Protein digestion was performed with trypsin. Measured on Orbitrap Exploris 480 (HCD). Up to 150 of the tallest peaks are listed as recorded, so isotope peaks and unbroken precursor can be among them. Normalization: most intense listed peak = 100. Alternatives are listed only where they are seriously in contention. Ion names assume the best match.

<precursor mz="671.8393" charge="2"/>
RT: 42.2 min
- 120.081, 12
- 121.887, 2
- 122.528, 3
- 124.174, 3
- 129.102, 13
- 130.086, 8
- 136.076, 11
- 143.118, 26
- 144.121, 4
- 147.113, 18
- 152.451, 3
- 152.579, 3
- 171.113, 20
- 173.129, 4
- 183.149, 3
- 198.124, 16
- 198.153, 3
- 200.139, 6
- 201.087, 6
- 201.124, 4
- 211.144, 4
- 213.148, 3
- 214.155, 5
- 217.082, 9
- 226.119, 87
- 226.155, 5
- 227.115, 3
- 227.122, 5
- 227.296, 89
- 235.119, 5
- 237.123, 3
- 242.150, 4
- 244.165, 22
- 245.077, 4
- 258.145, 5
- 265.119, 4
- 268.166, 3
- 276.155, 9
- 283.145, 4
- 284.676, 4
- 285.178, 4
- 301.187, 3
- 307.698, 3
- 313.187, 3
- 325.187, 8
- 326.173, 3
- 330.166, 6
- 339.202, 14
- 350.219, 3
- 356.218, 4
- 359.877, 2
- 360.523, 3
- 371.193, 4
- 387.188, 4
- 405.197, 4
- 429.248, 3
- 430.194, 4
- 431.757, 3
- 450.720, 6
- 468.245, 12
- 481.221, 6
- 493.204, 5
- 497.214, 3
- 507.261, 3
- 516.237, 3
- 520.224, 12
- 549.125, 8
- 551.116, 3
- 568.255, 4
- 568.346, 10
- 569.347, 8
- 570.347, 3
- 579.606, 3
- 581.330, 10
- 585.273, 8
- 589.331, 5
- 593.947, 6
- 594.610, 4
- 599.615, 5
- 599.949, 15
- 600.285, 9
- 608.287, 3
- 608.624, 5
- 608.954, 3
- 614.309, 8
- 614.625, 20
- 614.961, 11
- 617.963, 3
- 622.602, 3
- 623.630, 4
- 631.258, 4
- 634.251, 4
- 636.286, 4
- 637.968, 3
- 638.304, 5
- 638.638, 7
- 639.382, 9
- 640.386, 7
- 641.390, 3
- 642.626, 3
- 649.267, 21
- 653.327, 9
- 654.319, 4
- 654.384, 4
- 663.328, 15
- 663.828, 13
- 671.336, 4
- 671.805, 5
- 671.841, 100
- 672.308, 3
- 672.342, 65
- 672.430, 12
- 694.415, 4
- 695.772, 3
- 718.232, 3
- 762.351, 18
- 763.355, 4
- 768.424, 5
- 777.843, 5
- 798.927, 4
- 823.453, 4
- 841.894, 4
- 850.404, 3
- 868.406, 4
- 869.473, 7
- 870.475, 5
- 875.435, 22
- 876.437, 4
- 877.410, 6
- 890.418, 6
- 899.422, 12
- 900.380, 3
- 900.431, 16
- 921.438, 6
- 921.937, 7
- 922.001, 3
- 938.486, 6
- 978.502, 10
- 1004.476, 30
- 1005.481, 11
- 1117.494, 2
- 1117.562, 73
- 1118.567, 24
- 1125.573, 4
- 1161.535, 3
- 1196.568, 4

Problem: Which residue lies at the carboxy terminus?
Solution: Lysine, i.e. K.

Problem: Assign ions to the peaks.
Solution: parent++ 671.841, b_2+ 226.119, y_9+ 1117.562, parent++ isotope 672.342, y_8+ 1004.476, y_9+ isotope 1118.567, y_7+ 875.435, y_5+ 649.267, y_1+ 147.113, y_6+ 762.351, a_2+ 198.124, parent-NH3++ 663.328, b_3+ 339.202, y_1-H2O+ 129.102, parent-NH3++ isotope 663.828, b_4+ 468.245, y_4+ 520.224, y_8+ isotope 1005.481, b_5+ 581.330, y_2+ 276.155, internal-ED-CO 217.082, y_1-NH3+ 130.086, y_10-H2O++ 614.309, b_8+ 938.486, b_2+ isotope 227.122, y_2-H2O+ 258.145, internal-QL-CO 214.155, internal-QL 242.150, y_3+ 405.197, y_6+ isotope 763.355, y_3-H2O+ 387.188, b_7+ 823.453, b_6+ 694.415, y_7+ isotope 876.437, internal-LEL 356.218, y_5-H2O+ 631.258, internal-ED 245.077, internal-QLE 371.193, b_10+ 1196.568

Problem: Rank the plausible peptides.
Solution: PQLELIEDEEK
Certainty: 99%